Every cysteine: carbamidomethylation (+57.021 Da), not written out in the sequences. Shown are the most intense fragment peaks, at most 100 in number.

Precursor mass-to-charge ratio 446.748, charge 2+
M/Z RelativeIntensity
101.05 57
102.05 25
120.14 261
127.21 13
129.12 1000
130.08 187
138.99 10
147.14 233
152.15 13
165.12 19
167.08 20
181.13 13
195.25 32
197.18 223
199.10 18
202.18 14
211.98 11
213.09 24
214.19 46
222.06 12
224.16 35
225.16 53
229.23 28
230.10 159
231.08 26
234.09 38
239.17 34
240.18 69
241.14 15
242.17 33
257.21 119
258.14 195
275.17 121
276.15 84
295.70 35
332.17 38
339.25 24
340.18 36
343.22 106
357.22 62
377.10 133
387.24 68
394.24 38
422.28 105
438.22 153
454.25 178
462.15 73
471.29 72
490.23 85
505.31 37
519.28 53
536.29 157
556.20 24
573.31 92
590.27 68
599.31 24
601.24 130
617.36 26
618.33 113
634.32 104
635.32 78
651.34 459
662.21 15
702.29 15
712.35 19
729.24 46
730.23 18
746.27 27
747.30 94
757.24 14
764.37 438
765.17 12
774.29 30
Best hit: QEVNFKK (confidence 0.55) or KENFNLK (confidence 0.15)
Measured neutral mass: 891.481 Da
Peak annotations (first sequence): y1+ at 147.14 | y2+ at 275.17 | y3+ at 422.28 | y4+ at 536.29 | y6+ at 764.37 | b2+ at 258.14 | b3+ at 357.22 | b4+ at 471.29 | b6+ at 746.27 | y1-H2O+ at 129.12 | y2-H2O+ at 257.21 | y4-NH3+ at 519.28 | y5-H2O+ at 617.36 | y6-NH3+ at 747.30 | b2-H2O+ at 240.18 | b3-H2O+ at 339.25 | b3-NH3+ at 340.18 | b4-NH3+ at 454.25 | b5-NH3+ at 601.24 | a1+ at 101.05 | a2+ at 230.10 | a5+ at 590.27 | b5+ or y5-NH3+ at 618.33 | immonium F at 120.14 | y6+ isotope at 765.17

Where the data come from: The protease here was trypsin. Recorded on Orbitrap Fusion Lumos. Fragment tolerance: 0.5 m/z.